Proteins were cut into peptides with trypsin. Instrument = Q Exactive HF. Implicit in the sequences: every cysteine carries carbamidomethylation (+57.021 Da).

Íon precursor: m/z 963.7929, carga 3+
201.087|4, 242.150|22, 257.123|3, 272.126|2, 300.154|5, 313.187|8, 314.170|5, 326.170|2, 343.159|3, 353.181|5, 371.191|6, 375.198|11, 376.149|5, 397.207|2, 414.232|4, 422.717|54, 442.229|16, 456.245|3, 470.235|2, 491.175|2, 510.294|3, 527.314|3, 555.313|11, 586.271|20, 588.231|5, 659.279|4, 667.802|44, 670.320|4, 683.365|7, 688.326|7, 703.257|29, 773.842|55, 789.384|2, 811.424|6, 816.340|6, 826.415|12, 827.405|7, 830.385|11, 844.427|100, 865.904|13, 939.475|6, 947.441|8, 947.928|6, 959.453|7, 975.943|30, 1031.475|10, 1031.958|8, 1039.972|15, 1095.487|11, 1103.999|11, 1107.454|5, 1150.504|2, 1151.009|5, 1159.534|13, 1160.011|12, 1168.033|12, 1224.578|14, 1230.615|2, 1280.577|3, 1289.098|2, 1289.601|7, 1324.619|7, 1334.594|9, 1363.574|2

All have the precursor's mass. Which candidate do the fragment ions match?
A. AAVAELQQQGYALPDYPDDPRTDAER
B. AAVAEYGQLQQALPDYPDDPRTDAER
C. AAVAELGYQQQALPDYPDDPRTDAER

A

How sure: almost certain
Labelled peaks:
201.087 → int. AE
242.150 → b3
257.123 → int. QQ
300.154 → int. VAE
313.187 → b4
314.170 → int. AEL
326.170 → int. LPD
353.181 → int. ELQ-H2O
371.191 → int. ELQ
375.198 → y3
376.149 → int. PDY
397.207 → int. ALPD
414.232 → a5
422.717 → y7^2
442.229 → b5
470.235 → int. DPRT
491.175 → int. DYPD
555.313 → b6
586.271 → y10^2
588.231 → int. PDYPD
667.802 → y11^2
670.320 → int. PRTDAE
683.365 → b7
703.257 → int. PDYPDD
773.842 → y13^2
811.424 → b8
826.415 → y7-H2O
827.405 → y7-NH3
830.385 → y14^2
844.427 → y7
865.904 → y15^2
947.441 → y16^2
959.453 → y8
975.943 → y17^2
1039.972 → y18^2
1095.487 → y19-NH3^2
1103.999 → y19^2
1168.033 → y20^2
1224.578 → y21^2
1230.615 → b12
1280.577 → y22-NH3^2
1289.098 → y22^2
1324.619 → y23^2
1334.594 → y11